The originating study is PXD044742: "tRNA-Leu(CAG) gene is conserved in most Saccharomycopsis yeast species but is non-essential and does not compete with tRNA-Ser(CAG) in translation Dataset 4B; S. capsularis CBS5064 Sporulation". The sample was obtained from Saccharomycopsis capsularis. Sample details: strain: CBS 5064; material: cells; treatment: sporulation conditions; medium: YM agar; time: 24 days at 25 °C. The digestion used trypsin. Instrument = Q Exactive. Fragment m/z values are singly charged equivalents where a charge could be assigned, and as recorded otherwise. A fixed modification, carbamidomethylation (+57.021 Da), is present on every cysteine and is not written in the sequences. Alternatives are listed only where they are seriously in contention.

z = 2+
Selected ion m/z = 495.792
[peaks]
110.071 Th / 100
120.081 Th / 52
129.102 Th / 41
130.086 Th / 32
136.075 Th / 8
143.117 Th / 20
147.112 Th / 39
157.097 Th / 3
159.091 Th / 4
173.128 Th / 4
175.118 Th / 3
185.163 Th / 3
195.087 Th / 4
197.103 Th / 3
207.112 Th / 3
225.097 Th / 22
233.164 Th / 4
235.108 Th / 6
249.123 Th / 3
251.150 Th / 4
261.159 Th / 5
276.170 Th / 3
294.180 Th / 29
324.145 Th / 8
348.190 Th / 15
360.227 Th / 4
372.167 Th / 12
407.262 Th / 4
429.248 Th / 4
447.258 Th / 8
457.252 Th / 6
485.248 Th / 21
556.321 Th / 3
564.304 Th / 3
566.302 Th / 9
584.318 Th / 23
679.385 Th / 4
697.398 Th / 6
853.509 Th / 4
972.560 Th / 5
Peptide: HSFIVIFK
Estimated confidence: 0.99
Alternative assignments: nothing close
Theoretical neutral mass: 989.5698 Da
Intensity explained: 86%
Bond coverage: 7 of 7
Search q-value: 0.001
Observed mass: 989.569 Da
Order not shown by the fragments: none
Ion assignments: [(110.071, "immonium H"), (120.081, "immonium F"), (129.102, "y1-H2O"), (130.086, "y1-NH3"), (147.112, "y1"), (197.103, "a2"), (207.112, "internal SF-CO"), (225.097, "b2"), (233.164, "internal FI-CO"), (235.108, "internal SF"), (261.159, "internal FI"), (276.170, "y2-H2O"), (294.180, "y2"), (348.190, "internal SFI"), (360.227, "internal FIV"), (372.167, "b3"), (407.262, "y3"), (447.258, "internal SFIV"), (457.252, "a4"), (485.248, "b4"), (556.321, "a5"), (566.302, "b5-H2O"), (584.318, "b5"), (679.385, "b6-H2O"), (697.398, "b6"), (853.509, "y7")]